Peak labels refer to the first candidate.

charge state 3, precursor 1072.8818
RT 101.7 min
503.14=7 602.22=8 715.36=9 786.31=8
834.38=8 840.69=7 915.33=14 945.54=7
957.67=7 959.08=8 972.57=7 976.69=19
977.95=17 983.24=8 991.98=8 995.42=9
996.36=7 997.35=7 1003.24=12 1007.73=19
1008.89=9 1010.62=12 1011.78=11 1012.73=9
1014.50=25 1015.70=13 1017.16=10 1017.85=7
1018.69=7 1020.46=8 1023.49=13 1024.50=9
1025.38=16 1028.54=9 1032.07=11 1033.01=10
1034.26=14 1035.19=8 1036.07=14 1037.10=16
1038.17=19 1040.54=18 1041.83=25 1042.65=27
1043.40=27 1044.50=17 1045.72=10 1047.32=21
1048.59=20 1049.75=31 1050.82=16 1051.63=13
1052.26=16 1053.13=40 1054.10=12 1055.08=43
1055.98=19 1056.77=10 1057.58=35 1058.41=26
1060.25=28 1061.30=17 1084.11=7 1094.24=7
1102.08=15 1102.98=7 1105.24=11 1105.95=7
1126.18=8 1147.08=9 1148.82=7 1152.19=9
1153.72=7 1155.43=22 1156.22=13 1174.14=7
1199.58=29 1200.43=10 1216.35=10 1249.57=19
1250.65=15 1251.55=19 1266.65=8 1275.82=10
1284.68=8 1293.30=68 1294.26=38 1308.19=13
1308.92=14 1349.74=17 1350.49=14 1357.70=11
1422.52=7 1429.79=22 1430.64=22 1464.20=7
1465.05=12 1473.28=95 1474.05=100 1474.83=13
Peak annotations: 1473.28 -> y28++; 1293.30 -> y25++; 1014.50 -> y9; 1429.79 -> y27++; 1249.57 -> y24++; 1251.55 -> b24++; 976.69 -> y18++; 1349.74 -> y26++; 1102.08 -> b21++; 915.33 -> y8; 1308.19 -> b25++; 1015.70 -> y9 13C; 1357.70 -> b26++; 1105.24 -> y21++; 1216.35 -> b23++; 715.36 -> y6; 602.22 -> y5; 786.31 -> y7; 1020.46 -> y29+++; 1464.20 -> y28-H2O++; 503.14 -> y4; 1422.52 -> b27++
Top candidate: (cam)-TLSC(cam)LSTSTDAASVVHSTDLVVEAIVENLK
Reliability: 0.55
Competing matches: other 0.45
Neutral mass: 3215.624 Da

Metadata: Proteins were cut into peptides with trypsin. Fragmentation = CID. Expect fragment mass errors of up to 0.5 m/z.